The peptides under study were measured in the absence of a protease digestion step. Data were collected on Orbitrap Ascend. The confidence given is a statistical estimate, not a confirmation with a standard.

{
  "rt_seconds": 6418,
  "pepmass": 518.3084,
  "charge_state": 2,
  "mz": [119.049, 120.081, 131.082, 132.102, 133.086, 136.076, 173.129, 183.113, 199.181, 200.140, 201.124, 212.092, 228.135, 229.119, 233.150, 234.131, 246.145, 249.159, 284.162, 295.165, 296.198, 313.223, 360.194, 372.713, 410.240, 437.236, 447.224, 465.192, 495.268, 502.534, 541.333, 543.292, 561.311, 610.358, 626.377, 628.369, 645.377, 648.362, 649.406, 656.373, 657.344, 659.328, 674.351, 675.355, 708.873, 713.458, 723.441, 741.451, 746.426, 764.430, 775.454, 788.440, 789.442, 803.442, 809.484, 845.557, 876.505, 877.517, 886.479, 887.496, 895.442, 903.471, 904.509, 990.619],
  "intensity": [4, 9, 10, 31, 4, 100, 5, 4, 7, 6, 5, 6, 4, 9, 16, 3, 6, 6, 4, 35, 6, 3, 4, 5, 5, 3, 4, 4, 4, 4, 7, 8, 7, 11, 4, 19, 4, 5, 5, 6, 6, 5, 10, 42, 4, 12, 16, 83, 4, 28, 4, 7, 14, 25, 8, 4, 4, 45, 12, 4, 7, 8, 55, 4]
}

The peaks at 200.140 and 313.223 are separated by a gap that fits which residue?
Gap 113.083: leucine or isoleucine (L/I), residue mass 113.084.

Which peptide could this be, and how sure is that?
  KALDLSLYL [99%]

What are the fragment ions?
mz,ion
132.102,y1 +L
295.165,y2 +Y
200.140,b2 +KA
313.223,b3 +L
541.333,b5 +DL
628.369,b6 +S
741.451,b7 +L
904.509,b8 +Y
183.113,b2-NH3
296.198,b3-NH3
410.240,b4-H2O
610.358,b6-H2O
723.441,b7-H2O
887.496,b8-NH3
713.458,a7
173.129,internal LS-CO
201.124,internal LS
229.119,internal LD
136.076,imm Y